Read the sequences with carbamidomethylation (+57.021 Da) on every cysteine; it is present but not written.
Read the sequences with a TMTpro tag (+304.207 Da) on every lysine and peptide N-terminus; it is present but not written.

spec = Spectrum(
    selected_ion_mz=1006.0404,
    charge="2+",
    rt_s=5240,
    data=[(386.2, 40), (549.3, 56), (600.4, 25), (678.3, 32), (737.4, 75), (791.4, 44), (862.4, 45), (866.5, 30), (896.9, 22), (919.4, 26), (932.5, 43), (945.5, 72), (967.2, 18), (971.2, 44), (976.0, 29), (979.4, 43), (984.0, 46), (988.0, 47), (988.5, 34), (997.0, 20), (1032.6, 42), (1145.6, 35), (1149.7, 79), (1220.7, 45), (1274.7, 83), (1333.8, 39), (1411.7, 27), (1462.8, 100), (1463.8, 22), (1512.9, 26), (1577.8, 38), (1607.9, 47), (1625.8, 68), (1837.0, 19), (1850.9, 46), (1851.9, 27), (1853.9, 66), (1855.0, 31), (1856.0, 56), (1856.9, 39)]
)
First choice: EDELAGLLEHTIPNR [0.99]
Backbone bonds with an ion: 13 of 14; Species: Streptomyces formicae; Measured neutral mass: 2010.066 Da
Annotation: 386.2 y3; 549.3 b2; 600.4 y5; 678.3 b3; 737.4 y6; 791.4 b4; 862.4 b5; 866.5 y7; 919.4 b6; 979.4 y8; 997.0 p-H2O++; 1032.6 b7; 1145.6 b8; 1149.7 y10; 1220.7 y11; 1274.7 b9; 1333.8 y12; 1411.7 b10; 1462.8 y13; 1463.8 y13 iso1; 1512.9 b11; 1577.8 y14; 1607.9 b12-H2O; 1625.8 b12; 1837.0 b14

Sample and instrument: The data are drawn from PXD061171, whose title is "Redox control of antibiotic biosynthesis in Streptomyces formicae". Species of origin: Streptomyces formicae. Sample conditions: material: whole-cell biomass; medium: SFM agar; time: 5 days growth. The digestion used trypsin. Mass spectrometer: Orbitrap Eclipse. Fragmentation method: CID. Fragment tolerance: 0.5 m/z.